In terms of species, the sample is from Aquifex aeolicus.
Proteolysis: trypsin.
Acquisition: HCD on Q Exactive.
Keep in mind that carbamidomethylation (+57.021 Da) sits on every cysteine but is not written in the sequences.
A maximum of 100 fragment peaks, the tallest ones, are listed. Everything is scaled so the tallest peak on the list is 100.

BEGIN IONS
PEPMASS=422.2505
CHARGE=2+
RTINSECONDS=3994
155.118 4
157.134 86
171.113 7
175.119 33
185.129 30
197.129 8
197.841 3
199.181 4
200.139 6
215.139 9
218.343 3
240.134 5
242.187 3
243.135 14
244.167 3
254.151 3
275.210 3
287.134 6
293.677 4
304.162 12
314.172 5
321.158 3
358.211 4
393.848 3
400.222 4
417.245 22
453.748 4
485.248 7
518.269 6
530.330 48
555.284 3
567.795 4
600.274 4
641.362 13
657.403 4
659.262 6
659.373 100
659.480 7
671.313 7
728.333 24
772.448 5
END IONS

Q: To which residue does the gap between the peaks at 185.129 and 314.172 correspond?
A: Peak-to-peak difference 129.043; matches glutamate (E), residue mass 129.043.

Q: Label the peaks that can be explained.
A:
y5: 659.37
a2: 157.13
y4: 530.33
y1: 175.12
b2: 185.13
y3: 417.25
internal LE: 243.14
y5-H2O: 641.36
y2: 304.16
internal LE-CO: 215.14
y2-NH3: 287.13
b3: 314.17
y3-NH3: 400.22

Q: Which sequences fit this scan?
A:
1. ALELIER (confidence 0.99)

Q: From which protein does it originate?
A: Reverse gyrase 2 (rgy2, O67226), residues 2 to 8.

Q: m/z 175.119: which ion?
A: m/z: 175.119 | Ion: y1 | Description: the last residue (R), charge 1+